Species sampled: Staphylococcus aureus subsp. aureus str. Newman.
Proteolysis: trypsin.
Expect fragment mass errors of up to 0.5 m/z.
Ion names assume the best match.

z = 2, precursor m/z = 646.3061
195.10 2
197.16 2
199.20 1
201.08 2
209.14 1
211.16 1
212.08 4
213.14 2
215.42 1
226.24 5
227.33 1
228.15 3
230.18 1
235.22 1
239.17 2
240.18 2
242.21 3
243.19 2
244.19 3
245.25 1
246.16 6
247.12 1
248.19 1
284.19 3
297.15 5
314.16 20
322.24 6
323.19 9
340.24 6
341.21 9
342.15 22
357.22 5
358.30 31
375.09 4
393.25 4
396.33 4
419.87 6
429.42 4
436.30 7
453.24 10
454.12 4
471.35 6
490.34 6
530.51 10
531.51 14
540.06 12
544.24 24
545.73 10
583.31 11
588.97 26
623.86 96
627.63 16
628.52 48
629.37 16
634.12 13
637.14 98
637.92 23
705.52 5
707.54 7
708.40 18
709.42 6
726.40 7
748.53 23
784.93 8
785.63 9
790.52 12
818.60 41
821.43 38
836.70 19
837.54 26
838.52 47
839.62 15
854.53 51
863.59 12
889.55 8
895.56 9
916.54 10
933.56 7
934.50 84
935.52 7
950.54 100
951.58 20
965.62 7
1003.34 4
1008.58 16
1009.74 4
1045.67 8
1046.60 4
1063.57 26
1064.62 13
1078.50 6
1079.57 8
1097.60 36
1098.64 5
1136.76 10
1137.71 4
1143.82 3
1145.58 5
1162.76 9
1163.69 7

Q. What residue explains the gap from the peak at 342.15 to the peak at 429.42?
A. The gap amounts to 87.27; the matching residue is serine (S) at residue mass 87.03.

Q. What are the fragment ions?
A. y8 (950.54) | precursor-H2O^2 (637.14) | b7 (934.50) | b6 (821.43) | y9 (1097.60) | y3 (358.30) | b4 (544.24) | y6 (748.53) | b2 (342.15) | y8 13C (951.58) | a2 (314.16) | y7 (863.59) | b7-H2O (916.54) | y3-NH3 (341.21) | y9-H2O (1079.57) | y8-NH3 (933.56) | b7 13C (935.52) | y4 (471.35) | y3-H2O (340.24) | y9 13C (1098.64) | b9 (1145.58) | b3 (429.42) | y2-NH3 (244.19)

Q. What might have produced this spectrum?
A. (+57.02)-HFSDYNLPNK (probable, 90%)

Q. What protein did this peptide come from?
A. Lipoprotein (NWMN_0428, A0A0H3K722), residues 56 to 65.

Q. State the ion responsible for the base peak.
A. The peak at m/z 950.54 comes from y8, that is, the last 8 residues (SDYNLPNK), charge 1+.

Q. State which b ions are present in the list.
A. b2, b3, b4, b6, b7 and b9.